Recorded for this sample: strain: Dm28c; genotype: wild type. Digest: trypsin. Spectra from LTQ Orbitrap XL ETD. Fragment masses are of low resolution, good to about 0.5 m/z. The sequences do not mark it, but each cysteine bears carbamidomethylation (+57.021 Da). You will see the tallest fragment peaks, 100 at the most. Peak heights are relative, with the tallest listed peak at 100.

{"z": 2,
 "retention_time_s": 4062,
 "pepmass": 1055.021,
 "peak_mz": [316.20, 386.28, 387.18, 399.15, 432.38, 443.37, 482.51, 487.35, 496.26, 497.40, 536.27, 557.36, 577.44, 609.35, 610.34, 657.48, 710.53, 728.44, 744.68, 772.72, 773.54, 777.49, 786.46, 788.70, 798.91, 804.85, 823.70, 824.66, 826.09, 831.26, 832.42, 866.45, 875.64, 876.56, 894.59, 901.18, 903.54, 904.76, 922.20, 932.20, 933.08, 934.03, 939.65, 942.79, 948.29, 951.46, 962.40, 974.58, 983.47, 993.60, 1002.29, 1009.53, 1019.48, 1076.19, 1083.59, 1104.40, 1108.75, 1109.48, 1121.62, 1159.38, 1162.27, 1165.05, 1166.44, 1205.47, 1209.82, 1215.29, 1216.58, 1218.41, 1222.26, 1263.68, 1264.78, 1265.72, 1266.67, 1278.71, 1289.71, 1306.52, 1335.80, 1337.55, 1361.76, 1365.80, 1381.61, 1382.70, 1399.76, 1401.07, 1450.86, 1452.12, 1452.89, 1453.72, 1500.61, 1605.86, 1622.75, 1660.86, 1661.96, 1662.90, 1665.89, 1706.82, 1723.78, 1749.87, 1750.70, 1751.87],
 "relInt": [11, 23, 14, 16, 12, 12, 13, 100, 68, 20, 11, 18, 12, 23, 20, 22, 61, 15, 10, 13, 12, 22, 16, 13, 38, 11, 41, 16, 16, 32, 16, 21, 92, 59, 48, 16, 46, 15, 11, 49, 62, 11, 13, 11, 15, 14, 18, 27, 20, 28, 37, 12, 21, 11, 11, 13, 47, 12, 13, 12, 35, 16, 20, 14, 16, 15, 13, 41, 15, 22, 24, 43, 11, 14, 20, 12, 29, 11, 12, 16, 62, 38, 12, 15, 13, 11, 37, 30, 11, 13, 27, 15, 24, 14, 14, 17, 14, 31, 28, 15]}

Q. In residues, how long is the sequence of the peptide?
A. Residue count: 19.

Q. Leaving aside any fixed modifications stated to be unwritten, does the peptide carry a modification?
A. None to report.

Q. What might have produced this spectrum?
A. FVLPVTAYDEAMDAVTPNR (0.99)

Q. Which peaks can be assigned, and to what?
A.
386.28 y3+
487.35 y4+
657.48 y6+ or b6+
710.53 b7-H2O+
728.44 b7+
777.49 y14++
875.64 y16++
903.54 y8+
932.20 y17++
974.58 y9+
1218.41 y11+
1337.55 b12+
1381.61 y12+
1382.70 y12+ isotope
1452.89 y13+ or b13+
1622.75 b15+
1723.78 b16+
1749.87 y16+
1750.70 y16+ isotope

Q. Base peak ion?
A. Identity of m/z 487.35: y4+ - the last 4 residues (TPNR), charge 1+.

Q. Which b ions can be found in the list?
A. b7, b12, b15 and b16.

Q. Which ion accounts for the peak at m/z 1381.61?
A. Assignment for m/z 1381.61: y12+, i.e. the last 12 residues (YDEAMDAVTPNR), charge 1+.